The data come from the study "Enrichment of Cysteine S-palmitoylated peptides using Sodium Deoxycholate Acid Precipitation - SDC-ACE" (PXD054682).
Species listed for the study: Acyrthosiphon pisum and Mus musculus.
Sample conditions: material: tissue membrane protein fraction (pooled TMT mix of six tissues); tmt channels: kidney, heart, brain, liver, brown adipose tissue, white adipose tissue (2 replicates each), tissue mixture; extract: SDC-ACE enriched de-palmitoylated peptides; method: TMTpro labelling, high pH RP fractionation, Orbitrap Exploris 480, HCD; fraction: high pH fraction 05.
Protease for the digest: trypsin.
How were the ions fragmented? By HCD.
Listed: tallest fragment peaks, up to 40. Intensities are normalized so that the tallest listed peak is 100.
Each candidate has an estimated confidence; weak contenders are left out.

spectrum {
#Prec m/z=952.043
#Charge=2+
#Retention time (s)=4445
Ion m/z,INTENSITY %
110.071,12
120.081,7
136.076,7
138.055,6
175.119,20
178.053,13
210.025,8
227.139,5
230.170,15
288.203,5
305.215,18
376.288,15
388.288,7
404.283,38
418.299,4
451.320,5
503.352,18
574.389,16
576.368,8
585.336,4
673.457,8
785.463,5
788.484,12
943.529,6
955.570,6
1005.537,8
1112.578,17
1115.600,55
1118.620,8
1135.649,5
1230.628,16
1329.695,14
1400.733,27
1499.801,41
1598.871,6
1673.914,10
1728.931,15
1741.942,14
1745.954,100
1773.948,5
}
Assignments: 175.119 y(1), 288.203 y(2), 305.215 tag ion, 376.288 a(1), 404.283 b(1), 503.352 b(2), 574.389 b(3), 673.457 b(4), 785.463 y(6), 788.484 b(5), 943.529 parent-NH3²⁺, 955.570 y(8), 1005.537 b(7), 1115.600 y(9), 1118.620 b(8), 1230.628 y(10), 1329.695 y(11), 1400.733 y(12), 1499.801 y(13)
Peptide matches:
1. (tmtpro)-VVAVDC(cam)GIK(ac)NNVIR [good, 90%]
Modified residues: a TMTpro tag on the N-terminus, carbamidomethylation on C6 and acetylation on K9 | Theoretical neutral mass: 1902.0682 Da | From protein: Carbamoyl-phosphate synthase [ammonia], mitochondrial (Cps1, Q8C196) | Residues: 220-233 | Protein's organism: Mus musculus | Neutral mass: 1902.071 Da | Order not shown by the fragments: K9-V12